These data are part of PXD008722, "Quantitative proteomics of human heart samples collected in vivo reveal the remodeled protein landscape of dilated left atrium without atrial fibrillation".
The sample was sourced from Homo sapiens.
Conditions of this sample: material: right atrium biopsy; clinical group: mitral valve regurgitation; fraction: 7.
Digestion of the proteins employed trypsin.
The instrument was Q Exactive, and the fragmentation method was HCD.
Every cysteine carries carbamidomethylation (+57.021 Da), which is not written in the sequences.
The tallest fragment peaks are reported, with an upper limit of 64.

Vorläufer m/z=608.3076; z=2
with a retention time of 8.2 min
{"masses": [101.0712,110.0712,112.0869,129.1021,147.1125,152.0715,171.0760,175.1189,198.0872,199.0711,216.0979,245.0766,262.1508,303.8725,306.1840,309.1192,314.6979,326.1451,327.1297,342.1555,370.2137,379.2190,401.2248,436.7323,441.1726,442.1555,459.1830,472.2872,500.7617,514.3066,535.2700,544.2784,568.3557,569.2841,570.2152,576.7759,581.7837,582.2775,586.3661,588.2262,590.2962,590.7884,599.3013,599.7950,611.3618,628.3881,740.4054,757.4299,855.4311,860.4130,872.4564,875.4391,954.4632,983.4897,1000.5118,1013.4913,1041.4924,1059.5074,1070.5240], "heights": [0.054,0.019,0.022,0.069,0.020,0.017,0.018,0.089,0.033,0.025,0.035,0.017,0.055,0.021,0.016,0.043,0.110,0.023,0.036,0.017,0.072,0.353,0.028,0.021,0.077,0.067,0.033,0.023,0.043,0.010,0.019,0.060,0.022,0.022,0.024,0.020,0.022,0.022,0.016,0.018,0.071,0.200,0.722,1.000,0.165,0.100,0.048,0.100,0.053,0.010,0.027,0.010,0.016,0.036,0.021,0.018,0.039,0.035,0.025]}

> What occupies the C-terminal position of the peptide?
Arginine, i.e. R.

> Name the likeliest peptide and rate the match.
* QSQDEPLRSR, 99%

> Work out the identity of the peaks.
precursor-NH3++ 599.7950, precursor-H2O++ 599.3013, y6++ 379.2190, y5-NH3 611.3618, y5++ 314.6979, y5 628.3881, y6 757.4299, y1 175.1189, b4-H2O 441.1726, y6-H2O++ 370.2137, b4-NH3 442.1555, y9++ 544.2784, y2 262.1508, a1 101.0712, y7-NH3 855.4311, y6-NH3 740.4054, y8++ 500.7617, b9 1041.4924, b3-NH3 327.1297, y8-NH3 983.4897, b2 216.0979, b2-H2O 198.0872, b4 459.1830, y3-NH3 401.2248, y7 872.4564, b2-NH3 199.0711, y9-NH3 1070.5240, b5-H2O 570.2152, b3-H2O 326.1451, R-NH3 immonium 112.0869, y8 1000.5118, y7++ 436.7323, y9-H2O++ 535.2700, b5 588.2262, int(DE) 245.0766, b8 954.4632, y5-NH3++ 306.1840, y4-NH3 514.3066

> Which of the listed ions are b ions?
b2, b4, b5, b8 and b9.